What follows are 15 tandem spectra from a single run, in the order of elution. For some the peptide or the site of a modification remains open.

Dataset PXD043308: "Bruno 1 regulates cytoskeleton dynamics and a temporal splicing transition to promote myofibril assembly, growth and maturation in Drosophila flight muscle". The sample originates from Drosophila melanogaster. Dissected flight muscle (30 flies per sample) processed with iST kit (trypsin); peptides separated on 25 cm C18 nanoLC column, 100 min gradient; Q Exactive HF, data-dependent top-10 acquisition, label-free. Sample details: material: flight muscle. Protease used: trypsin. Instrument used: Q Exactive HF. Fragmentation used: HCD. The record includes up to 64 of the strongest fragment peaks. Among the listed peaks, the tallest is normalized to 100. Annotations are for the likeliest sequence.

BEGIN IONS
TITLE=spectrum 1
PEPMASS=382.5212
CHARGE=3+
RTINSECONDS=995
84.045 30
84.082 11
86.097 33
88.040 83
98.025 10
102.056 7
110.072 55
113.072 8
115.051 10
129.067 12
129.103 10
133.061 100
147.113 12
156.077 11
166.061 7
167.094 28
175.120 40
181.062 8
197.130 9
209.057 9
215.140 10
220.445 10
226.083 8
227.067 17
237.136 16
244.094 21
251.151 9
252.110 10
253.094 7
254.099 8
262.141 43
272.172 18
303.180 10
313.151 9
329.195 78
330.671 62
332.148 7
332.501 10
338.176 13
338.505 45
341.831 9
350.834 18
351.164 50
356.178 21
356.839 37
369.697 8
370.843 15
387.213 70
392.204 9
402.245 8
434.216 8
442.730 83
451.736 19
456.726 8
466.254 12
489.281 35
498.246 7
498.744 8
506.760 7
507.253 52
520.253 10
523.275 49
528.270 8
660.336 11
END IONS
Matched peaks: y1 +R at 175.120; y2 +P at 272.172; y3 +G at 329.195; y4 +H(cam) at 523.275; y4++ at 262.141; y5 +H at 660.336; y5++ at 330.671; y6++ +L at 387.213; y7++ +E at 451.736; b2 +DQ at 244.094; y7-H2O++ at 442.730; y8-H2O++ at 506.760; y8-NH3++ at 507.253; b2-H2O at 226.083; b2-NH3 at 227.067; a1 at 88.040; int LH at 251.151; int H(cam)G at 252.110; int HH(cam) at 332.148; imm E-H2O at 84.045; imm L/I at 86.097; imm E at 102.056; imm H at 110.072
First choice: DQELHH(cam)GPR (moderate)

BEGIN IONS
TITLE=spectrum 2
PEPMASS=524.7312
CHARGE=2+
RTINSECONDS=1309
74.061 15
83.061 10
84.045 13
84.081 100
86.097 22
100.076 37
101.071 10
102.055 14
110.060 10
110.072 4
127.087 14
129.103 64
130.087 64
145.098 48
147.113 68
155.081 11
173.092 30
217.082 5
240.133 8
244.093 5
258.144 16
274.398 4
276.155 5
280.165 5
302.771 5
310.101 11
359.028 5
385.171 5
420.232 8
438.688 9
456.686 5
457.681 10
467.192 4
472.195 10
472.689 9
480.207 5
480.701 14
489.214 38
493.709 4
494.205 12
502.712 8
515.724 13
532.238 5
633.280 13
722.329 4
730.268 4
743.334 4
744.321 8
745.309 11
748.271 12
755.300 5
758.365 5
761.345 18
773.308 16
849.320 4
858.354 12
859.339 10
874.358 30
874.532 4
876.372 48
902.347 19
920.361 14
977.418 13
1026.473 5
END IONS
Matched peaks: no ion series assigned
First choice: no reliable match

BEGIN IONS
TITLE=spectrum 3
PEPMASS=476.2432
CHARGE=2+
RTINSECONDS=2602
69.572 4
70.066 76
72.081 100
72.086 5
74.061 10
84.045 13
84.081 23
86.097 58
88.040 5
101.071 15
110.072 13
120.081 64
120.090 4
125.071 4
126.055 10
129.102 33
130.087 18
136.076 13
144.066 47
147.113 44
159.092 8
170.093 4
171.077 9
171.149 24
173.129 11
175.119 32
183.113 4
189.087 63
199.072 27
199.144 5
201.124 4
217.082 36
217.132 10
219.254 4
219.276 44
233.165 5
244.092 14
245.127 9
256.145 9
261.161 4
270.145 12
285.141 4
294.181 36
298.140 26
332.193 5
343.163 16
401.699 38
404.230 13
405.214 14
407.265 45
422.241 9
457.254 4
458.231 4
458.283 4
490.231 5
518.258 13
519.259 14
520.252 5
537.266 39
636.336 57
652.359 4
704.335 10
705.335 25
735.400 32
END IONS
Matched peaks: y1 +K at 147.113; y2 +F at 294.181; y3 +Q at 422.241; y4 +D at 537.266; y5 +V at 636.336; y6 +V at 735.400; b2 +DT at 217.082; y1-H2O at 129.102; y1-NH3 at 130.087; y3-H2O at 404.230; y3-NH3 at 405.214; y4-H2O at 519.259; b2-H2O at 199.072; b3-H2O at 298.140; a1 at 88.040; a2 at 189.087; int VV-CO at 171.149; int TV-CO at 173.129; int TV-H2O at 183.113; int VV at 199.144; int TV at 201.124; int DQ at 244.092; int VDQ at 343.163; int VDQF at 490.231; imm V at 72.081; imm T at 74.061; imm Q-NH3 at 84.045; imm K-NH3 at 84.081; imm Q at 101.071; imm F at 120.081
First choice: DTVVDQFK (very strong)
Modified residues: none
Mass error: +1.0 ppm
Bond coverage: 6 of 7
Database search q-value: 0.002

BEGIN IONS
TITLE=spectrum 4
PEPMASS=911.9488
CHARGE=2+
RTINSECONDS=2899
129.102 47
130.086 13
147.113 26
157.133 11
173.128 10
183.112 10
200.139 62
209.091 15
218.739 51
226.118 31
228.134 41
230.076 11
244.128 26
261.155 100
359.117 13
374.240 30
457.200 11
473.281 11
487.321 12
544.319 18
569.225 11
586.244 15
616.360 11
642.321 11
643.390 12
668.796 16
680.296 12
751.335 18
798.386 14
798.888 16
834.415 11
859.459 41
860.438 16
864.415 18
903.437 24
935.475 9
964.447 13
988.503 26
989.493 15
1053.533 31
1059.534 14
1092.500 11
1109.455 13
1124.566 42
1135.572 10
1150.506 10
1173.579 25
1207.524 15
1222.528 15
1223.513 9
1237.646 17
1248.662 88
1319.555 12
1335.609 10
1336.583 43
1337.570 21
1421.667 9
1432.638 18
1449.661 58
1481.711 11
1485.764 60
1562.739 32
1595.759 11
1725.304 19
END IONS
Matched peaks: y1 +K at 147.113; y2 +N at 261.155; y3 +I at 374.240; y4 +L at 487.321; y5 +E at 616.360; y7 +QD at 859.459; y8 +H(cam) at 1053.533; y9 +A at 1124.566; y10 +I at 1237.646; y12 +DE at 1481.711; y13 +N at 1595.759; y13++ at 798.386; b2 +NL at 228.134; b4 +ND at 457.200; b5 +E at 586.244; b8 +IAH(cam) at 964.447; b9 +Q at 1092.500; b10 +D at 1207.524; b11 +E at 1336.583; b11++ at 668.796; b12 +L at 1449.661; b13 +I at 1562.739; y1-H2O at 129.102; y1-NH3 at 130.086; y2-NH3 at 244.128; b5-NH3 at 569.225; b11-NH3 at 1319.555; b12-NH3 at 1432.638; a2 at 200.139; a12 at 1421.667; precursor-NH3++ at 903.437; int ND at 230.076; int NDE at 359.117; y13++ 13C at 798.888
First choice: NLNDEIAH(cam)QDELINK (strong)
Modified residues: carbamidomethylation on H8
Mass error: -1.5 ppm
Bond coverage: 13 of 14
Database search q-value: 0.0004

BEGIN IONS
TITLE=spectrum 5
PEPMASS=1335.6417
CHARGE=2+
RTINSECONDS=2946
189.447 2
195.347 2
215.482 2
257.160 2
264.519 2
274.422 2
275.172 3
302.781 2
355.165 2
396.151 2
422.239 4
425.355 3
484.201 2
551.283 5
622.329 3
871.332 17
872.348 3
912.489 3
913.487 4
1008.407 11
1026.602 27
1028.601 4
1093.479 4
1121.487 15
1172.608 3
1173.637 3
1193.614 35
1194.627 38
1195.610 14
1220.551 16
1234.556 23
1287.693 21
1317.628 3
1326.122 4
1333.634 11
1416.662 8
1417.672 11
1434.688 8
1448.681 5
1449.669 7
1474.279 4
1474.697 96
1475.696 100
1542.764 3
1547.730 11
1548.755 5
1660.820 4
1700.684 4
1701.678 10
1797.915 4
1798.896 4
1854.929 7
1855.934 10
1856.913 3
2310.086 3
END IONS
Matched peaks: y2 +QK at 275.172; y3 +F at 422.239; y4 +E at 551.283; y5 +A at 622.329; y10 at 1234.556; y12 +LT at 1448.681; y14 +IV at 1660.820; y15 +H at 1797.915; b3 +HEE at 396.151; b8 at 871.332; b9 +H at 1008.407; b10 +I at 1121.487; b11 +V at 1220.551; b12 +L at 1333.634; b13 +T at 1434.688; y2-H2O at 257.160; b13-H2O at 1416.662; precursor-NH3++ at 1326.122; int PEQE at 484.201; b13-H2O 13C at 1417.672
First choice: HEETSTADHIVLTPEQEEAEFQK as its M+2 isotope (strong)
Modified residues: none
Bond coverage: 11 of 22
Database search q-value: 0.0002

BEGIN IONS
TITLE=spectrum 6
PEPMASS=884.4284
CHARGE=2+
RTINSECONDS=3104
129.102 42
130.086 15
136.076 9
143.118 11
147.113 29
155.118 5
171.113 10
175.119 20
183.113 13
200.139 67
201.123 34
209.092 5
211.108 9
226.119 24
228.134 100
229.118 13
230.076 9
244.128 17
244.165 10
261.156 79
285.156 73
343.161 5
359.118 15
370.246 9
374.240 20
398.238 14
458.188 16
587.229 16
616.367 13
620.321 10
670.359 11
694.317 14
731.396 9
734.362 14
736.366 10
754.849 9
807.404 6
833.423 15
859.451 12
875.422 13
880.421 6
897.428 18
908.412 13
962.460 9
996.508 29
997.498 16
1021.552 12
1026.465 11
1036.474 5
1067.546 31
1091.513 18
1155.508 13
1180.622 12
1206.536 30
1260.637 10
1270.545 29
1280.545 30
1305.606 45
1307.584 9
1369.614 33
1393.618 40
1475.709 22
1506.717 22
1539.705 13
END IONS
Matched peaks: y1 +R at 175.119; y5 at 620.321; y6 +N at 734.362; y7 +Y at 897.428; y8 +E at 1026.465; y9 +E at 1155.508; y10 +D at 1270.545; y11 +V at 1369.614; y13 +GI at 1539.705; b2 +NI at 228.134; b3 +G at 285.156; b4 +I at 398.238; y7-CH4SO at 833.423; y9-CH4SO at 1091.513; y10-CH4SO at 1206.536; y11-CH4SO at 1305.606; y13-CH4SO at 1475.709; b2-NH3 at 211.108; a2 at 200.139; a4 at 370.246; precursor-NH3++ at 875.422; imm Y at 136.076
First choice: NIGIVDEEYNGM(ox)LQR as its M+1 isotope (very strong)
Modified residues: oxidation on M12
Bond coverage: 10 of 14
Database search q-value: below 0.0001

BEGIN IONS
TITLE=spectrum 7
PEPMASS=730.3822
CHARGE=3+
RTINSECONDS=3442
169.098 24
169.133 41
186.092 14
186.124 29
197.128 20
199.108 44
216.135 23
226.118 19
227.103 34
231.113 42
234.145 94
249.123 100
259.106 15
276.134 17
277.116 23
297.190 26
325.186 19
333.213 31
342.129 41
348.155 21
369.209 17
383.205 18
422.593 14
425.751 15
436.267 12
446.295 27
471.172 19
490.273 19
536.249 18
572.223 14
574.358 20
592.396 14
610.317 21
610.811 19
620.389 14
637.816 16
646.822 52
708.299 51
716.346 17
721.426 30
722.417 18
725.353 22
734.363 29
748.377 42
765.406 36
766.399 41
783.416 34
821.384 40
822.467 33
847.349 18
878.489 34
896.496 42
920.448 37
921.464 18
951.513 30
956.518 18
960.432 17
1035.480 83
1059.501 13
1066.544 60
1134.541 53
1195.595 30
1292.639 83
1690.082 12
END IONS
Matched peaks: y2 +SK at 234.145; y3 +V at 333.213; y4 +L at 446.295; y5 +Q at 574.358; y6 +F at 721.426; y7 +T at 822.467; y8 +E at 951.513; y9 +D at 1066.544; y10 +E at 1195.595; y11 +P at 1292.639; y11++ at 646.822; b2 +EF at 277.116; b3 +A at 348.155; y2-H2O at 216.135; y11-H2O++ at 637.816; b2-H2O at 259.106; b6-H2O at 766.399; b15-NH3++ at 920.448; a2 at 249.123; int PE-CO at 199.108; int PE at 227.103; int FQ at 276.134; int PED at 342.129; int PEDE at 471.172; int PEDET at 572.223
First choice: EFALK(cm)HLPEDETFQLVSK (weak)

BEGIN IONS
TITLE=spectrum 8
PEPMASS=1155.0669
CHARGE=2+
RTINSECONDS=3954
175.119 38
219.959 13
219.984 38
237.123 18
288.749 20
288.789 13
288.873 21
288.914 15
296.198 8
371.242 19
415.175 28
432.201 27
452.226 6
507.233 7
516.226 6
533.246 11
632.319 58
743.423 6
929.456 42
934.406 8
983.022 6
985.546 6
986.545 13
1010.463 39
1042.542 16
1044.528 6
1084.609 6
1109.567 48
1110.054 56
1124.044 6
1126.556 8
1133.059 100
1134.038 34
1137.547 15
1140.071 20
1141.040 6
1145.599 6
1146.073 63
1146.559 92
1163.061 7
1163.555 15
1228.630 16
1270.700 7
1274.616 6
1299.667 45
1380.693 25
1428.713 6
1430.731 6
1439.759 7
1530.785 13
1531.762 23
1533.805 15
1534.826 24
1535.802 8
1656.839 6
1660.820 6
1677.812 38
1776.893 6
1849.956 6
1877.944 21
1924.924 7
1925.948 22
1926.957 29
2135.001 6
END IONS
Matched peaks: y1 +R at 175.119; y3 +PC(cam) at 432.201; y4 +T at 533.246; y8 at 929.456; y9 +L at 1042.542; y11 +SV at 1228.630; y12 +A at 1299.667; b6 at 632.319; b10 at 1010.463; b14 at 1380.693; b17 +PAE at 1677.812; b18 +V at 1776.893; b19 +T at 1877.944; b21 +PC(cam) at 2135.001; y3-NH3 at 415.175; y4-NH3 at 516.226; y16-NH3 at 1660.820; b16-H2O at 1530.785; precursor-H2O++ at 1146.073; precursor-NH3++ at 1146.559
First choice: LAC(cam)SSLGGLEASVLPAEVTPC(cam)R plus a sodium ion in place of a proton (+21.982 Da), site not determined (weak)

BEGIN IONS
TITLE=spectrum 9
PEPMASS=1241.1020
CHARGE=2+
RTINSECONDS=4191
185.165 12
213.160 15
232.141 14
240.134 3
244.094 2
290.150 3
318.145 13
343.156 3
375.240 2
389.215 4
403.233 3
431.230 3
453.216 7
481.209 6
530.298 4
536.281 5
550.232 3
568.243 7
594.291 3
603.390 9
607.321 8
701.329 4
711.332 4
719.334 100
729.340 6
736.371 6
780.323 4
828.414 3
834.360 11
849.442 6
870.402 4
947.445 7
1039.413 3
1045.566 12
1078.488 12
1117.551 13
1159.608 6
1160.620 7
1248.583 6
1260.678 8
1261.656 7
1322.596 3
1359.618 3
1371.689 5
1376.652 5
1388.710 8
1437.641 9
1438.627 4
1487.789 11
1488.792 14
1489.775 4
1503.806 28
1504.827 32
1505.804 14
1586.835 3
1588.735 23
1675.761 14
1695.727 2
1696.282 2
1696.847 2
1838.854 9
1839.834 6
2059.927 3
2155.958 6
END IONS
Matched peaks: y2 +GR at 232.141; y7 at 719.334; y8 +D at 834.360; y9 +L at 947.445; y11 +GL at 1117.551; y12 +M at 1248.583; y13 +Q at 1376.652; y15 +PD at 1588.735; y16 +S at 1675.761; y20 at 2155.958; y20++ at 1078.488; b2 +IV at 213.160; y7-H2O at 701.329; y13-NH3 at 1359.618; a2 at 185.165; int DQ at 244.094; int PGY at 318.145; int LPGY at 431.230; int PGYY at 481.209; int PGYYS at 568.243
First choice: IVLPGYYSPDQMGLLDPSTSDGR (very strong)
Modified residues: none
Mass error: +0.0 ppm
Bond coverage: 11 of 22
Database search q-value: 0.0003

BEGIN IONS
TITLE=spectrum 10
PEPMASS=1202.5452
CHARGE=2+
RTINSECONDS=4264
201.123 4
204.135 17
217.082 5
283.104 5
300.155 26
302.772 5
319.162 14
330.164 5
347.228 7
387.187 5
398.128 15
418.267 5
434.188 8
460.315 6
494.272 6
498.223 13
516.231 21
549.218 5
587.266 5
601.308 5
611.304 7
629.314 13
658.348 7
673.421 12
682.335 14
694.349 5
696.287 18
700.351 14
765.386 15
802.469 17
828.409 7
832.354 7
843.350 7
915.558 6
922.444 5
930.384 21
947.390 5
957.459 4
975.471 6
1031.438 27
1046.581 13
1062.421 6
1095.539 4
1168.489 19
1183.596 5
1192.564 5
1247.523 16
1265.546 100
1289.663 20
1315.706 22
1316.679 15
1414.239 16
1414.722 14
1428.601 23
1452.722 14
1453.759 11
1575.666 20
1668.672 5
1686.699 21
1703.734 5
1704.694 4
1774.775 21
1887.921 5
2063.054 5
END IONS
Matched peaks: y2 +GK at 204.135; y3 +D at 319.162; y4 +D at 434.188; y5 +D at 549.218; y6 +F at 696.287; y7 +F at 843.350; y8 +S at 930.384; y9 +T at 1031.438; y10 +H at 1168.489; y11 +P at 1265.546; y12 +Y at 1428.601; y13 +F at 1575.666; y14 +Q at 1703.734; y15 +A at 1774.775; b2 +TD at 217.082; b3 +I at 330.164; b4 +G at 387.187; b5 +E at 516.231; b6 +L at 629.314; b7 +A at 700.351; b8 +Q at 828.409; b9 +F at 975.471; y11-H2O at 1247.523; y14-NH3 at 1686.699; b5-H2O at 498.223; b6-H2O at 611.304; b7-H2O at 682.335; b9-H2O at 957.459; int IGE at 300.155
First choice: TDIGELAQFYPHTSFFDDDGK as its M+1 isotope (very strong)
Modified residues: none
Bond coverage: 18 of 20
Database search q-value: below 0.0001

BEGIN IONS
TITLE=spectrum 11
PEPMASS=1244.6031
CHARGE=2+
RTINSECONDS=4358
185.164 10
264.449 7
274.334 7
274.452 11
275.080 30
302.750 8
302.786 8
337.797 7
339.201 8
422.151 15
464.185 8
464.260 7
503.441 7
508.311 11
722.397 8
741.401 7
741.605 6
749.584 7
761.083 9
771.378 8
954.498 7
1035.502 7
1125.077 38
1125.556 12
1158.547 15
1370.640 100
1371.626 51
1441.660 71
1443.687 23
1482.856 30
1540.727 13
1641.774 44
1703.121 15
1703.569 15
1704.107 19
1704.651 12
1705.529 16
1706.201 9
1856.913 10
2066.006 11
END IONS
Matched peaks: y6 at 771.378; y9 +LC(cam)N at 1158.547; y12 +APD at 1441.660; y13 +V at 1540.727; y14 +T at 1641.774; b2 +C(cam)N at 275.080; b3 +F at 422.151
First choice: C(cam)NFPITLTVAPDLC(cam)NPQNAWR as its M+1 isotope (strong)
Modified residues: carbamidomethylation on C1 and carbamidomethylation on C14
Bond coverage: 7 of 20
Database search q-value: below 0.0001

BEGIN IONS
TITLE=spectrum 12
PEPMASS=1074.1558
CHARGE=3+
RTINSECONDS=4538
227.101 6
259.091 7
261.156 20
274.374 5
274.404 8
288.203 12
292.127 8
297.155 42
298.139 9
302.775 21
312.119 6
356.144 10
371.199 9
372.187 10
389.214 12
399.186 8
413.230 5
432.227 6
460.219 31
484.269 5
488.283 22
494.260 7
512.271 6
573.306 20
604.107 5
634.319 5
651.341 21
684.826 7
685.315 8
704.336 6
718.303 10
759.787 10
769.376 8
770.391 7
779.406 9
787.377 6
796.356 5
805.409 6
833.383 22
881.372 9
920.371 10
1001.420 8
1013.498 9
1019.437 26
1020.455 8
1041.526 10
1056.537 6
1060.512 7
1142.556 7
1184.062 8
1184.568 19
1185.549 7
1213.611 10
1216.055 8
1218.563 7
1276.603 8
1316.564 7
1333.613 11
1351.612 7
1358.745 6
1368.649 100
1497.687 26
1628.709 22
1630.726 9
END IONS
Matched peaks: y2 +NK at 261.156; y3 +Q at 389.214; y4 +V at 488.283; y5 +Y at 651.341; y6 +Q at 779.406; y8 +YA at 1013.498; y9 +E at 1142.556; y11 +PE at 1368.649; y11++ at 684.826; y12 +E at 1497.687; y13 +M at 1628.709; b8 at 920.371; b9 +V at 1019.437; y3-NH3 at 372.187; y5-NH3 at 634.319; y11-NH3 at 1351.612; b9-H2O at 1001.420; int EP at 227.101; int EE at 259.091; int QY at 292.127; int PAQ at 297.155; int EPE at 356.144; int PAQY at 460.219; int PAQYL at 573.306; int PEEYAQ at 718.303
First choice: STTEEEGWVPAQYLMEPEEYAQYVQNK as its M+1 isotope (moderate); or STTEEEGWVPAQ(deam)YLMEPEEYAQYVQNK (very weak)

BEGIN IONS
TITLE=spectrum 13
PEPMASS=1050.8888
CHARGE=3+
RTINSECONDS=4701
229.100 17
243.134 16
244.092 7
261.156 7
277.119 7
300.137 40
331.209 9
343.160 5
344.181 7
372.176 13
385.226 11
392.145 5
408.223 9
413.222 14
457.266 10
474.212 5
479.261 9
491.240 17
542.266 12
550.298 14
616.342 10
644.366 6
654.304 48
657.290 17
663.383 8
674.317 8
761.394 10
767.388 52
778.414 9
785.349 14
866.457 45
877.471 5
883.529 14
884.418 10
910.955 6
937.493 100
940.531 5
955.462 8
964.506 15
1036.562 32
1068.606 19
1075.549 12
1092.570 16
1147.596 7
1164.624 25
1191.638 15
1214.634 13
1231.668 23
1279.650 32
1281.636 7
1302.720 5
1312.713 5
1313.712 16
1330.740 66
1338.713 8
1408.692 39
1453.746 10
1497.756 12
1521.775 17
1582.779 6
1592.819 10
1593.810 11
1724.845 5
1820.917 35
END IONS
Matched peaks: y3 +GVR at 331.209; y4 +C(cam) at 491.240; y5 +Y at 654.304; y6 +I at 767.388; y7 +V at 866.457; y8 +A at 937.493; y9 +V at 1036.562; y10 +Q at 1164.624; y11 +D at 1279.650; y12 +E at 1408.692; y13 +I at 1521.775; y13++ at 761.394; y14 +A at 1592.819; y16 +PM at 1820.917; y16++ at 910.955; b3 +LTE at 344.181; b4 +L at 457.266; b7 +LK(cam)Q at 883.529; b9 +GQ at 1068.606; b10 +Y at 1231.668; b10++ at 616.342; b11 +V at 1330.740; y4-NH3 at 474.212; y10-NH3 at 1147.596; b10-NH3 at 1214.634; b11-NH3 at 1313.712; int PM at 229.100; int EL at 243.134; int DQ at 244.092; int PMA at 300.137; int DQV at 343.160; int PMAI at 413.222; int PMAIE at 542.266; int PMAIED at 657.290; y14 13C at 1593.810
First choice: LTELLK(cam)QGQYVPMAIEDQVAVIYC(cam)GVR (moderate)

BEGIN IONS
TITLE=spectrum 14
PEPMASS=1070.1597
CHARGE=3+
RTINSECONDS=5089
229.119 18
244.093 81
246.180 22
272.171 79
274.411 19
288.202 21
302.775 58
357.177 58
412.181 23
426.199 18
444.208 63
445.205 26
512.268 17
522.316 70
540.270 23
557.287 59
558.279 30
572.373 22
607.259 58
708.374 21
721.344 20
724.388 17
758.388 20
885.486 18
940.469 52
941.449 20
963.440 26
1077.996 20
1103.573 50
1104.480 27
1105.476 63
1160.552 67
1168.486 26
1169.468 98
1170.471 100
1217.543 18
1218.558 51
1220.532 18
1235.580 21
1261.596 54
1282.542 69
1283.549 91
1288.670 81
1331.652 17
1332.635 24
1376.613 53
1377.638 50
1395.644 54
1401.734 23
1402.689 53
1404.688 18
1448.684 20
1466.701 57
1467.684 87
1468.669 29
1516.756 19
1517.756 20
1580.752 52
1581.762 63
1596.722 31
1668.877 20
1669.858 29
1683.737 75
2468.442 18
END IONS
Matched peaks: y2 +PR at 272.171; y4 +HL at 522.316; y6 +AD at 708.374; y8 +TM at 940.469; y10 +GY at 1160.552; y11 +T at 1261.596; y12 +D at 1376.613; y14 +GY at 1596.722; y15 +S at 1683.737; y17++ +EL at 963.440; b26++ at 1468.669; b5-CH4SO at 512.268
First choice: SLIDM(ox)YSEVLDELSGYDTGYTMADHLPR as its M+1 isotope (strong)
Modified residues: oxidation on M5
Bond coverage: 10 of 27
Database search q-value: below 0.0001

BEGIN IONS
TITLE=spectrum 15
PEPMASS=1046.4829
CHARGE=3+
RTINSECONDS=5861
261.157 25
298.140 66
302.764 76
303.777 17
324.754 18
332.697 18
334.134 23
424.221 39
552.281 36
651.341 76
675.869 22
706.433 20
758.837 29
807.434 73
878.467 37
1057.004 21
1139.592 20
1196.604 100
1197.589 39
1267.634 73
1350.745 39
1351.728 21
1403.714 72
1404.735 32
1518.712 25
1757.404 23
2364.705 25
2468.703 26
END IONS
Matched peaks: y2 +NK at 261.157; y3 +Y at 424.221; y4 +Q at 552.281; y5 +V at 651.341; y7 +GV at 807.434; y8 +A at 878.467; y10 +NF at 1139.592; y11 +G at 1196.604; y12 +A at 1267.634; b3-H2O at 298.140
First choice: DSIENDLDMANFFENLAGNFAGVVQYNK as its M+2 isotope (very weak); or DSIEN(deam)DLDMANFFENLAGNFAGVVQYNK as its M+1 isotope (very weak); or DSIENDLDMAN(deam)FFENLAGNFAGVVQYNK as its M+1 isotope (very weak); or DSIENDLDMANFFEN(deam)LAGNFAGVVQYNK as its M+1 isotope (very weak)